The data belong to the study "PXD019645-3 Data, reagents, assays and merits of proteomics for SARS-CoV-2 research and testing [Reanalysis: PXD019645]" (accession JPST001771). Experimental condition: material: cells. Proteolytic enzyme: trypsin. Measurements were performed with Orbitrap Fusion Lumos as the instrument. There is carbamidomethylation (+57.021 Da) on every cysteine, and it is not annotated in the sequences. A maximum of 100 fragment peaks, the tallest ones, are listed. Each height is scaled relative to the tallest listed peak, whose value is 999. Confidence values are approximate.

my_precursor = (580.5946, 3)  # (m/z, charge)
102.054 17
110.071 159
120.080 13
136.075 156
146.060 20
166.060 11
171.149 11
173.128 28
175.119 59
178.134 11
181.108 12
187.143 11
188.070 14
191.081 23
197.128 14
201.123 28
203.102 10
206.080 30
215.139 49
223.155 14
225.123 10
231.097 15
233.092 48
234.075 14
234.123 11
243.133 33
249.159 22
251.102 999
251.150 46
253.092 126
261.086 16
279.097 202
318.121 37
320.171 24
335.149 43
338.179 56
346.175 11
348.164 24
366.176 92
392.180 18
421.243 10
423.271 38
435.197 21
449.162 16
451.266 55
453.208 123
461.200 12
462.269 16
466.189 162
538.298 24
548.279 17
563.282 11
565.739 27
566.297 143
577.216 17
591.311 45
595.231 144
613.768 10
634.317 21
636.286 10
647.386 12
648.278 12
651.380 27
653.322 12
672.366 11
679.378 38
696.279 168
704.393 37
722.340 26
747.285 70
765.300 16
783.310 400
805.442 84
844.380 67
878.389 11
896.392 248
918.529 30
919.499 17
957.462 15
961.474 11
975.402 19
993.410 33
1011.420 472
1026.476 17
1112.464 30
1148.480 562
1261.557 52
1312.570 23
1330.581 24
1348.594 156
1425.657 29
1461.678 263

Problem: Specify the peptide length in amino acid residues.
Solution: The peptide has 14 residues.

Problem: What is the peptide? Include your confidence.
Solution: DYLSLHDISTEMCR
Conf.: 99%

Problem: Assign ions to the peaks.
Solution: immonium E 102.05, immonium H 110.07, immonium Y 136.08, int LS-CO 173.13, y1 175.12, int LS 201.12, int TE-CO 203.10, int LH-CO 223.16, int TE 231.10, a2 251.10, int LH 251.15, int HD 253.09, b2-H2O 261.09, b2 279.10, y2-NH3 318.12, int SLH-H2O 320.17, y2 335.15, int SLH 338.18, int LHD 366.18, b3 392.18, y3-NH3 449.16, int LSLH 451.27, int SLHD 453.21, b4-H2O 461.20, y3 466.19, y9-H2O^2 565.74, y4-H2O 577.22, y4 595.23, y5 696.28, y12-H2O^2 722.34, y6-H2O 765.30, y6 783.31, b7 844.38, y7-H2O 878.39, y7 896.39, b8 957.46, y8-H2O 993.41, y8 1011.42, y9 1148.48, y10 1261.56, y11-H2O 1330.58, y11 1348.59, y12 1461.68

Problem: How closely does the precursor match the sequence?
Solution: Calculation gives m/z 580.5958, hence an error of -2.0 ppm.

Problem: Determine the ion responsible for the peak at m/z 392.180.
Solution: m/z 392.180 is identified as b3, representing the first 3 residues (DYL), charge 1+.